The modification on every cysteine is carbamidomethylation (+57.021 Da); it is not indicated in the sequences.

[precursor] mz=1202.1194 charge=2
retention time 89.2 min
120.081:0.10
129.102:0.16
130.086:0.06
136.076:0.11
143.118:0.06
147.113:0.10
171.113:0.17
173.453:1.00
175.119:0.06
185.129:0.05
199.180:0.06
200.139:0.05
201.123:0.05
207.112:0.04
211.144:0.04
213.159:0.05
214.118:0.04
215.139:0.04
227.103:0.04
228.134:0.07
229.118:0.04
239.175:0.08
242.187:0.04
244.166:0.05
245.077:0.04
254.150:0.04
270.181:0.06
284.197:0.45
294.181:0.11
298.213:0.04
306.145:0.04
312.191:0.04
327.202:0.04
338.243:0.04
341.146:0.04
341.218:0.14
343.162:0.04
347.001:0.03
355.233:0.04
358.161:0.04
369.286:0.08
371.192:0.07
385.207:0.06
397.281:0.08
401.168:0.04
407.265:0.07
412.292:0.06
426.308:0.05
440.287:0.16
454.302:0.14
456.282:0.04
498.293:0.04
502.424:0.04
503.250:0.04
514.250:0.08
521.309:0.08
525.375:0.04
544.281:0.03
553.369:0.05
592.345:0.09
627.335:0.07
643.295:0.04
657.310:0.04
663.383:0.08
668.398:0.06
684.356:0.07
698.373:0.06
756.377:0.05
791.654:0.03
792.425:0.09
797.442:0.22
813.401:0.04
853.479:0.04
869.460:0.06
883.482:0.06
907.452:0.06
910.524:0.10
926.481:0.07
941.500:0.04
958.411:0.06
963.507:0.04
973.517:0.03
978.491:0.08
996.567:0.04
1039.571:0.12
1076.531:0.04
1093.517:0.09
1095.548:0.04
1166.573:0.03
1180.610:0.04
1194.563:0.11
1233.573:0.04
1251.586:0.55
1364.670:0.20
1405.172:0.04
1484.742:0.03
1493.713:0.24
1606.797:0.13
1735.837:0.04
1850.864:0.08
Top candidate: VALIGVDEIELGTDADEAANLFK
P(correct): 99%
Mods: none; Formula: C106H171N25O38; Theoretical neutral mass: 2402.2217 Da; Bonds covered: 21 of 22; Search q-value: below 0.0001; From protein: Endonuclease MutS2 (mutS2, A0AA86DXD6); Position in protein: 381-403; Species: Sulfurospirillum multivorans; Measured neutral mass: 2402.224 Da
Assigned peaks: 147.113 (y1), 294.181 (y2), 407.265 (y3), 521.309 (y4), 592.345 (y5), 663.383 (y6), 792.425 (y7), 907.452 (y8), 978.491 (y9), 1093.517 (y10), 1194.563 (y11), 1251.586 (y12), 1364.670 (y13), 1493.713 (y14), 1606.797 (y15), 1735.837 (y16), 1850.864 (y17), 171.113 (b2), 284.197 (b3), 397.281 (b4), 454.302 (b5), 553.369 (b6), 668.398 (b7), 797.442 (b8), 910.524 (b9), 1039.571 (b10), 129.102 (y1-H2O), 130.086 (y1-NH3), 1233.573 (y12-H2O), 143.118 (a2), 369.286 (a4), 426.308 (a5), 525.375 (a6), 185.129 (internal AL), 200.139 (internal NL-CO), 228.134 (internal NL), 245.077 (internal DE), 270.181 (internal IGV), 298.213 (internal ALI), 355.233 (internal ALIG), 358.161 (internal DEI), 385.207 (internal IGVD), 401.168 (internal GVDE), 120.081 (immonium F)

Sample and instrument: The study's record names Sulfurospirillum multivorans and Sulfurospirillum cavolei NBRC 109482. Sample details: material: cells; extract: crude extract, short SDS gel cleanup. Proteins were digested with trypsin. The instrument in this experiment was Orbitrap Fusion; ions were fragmented by HCD.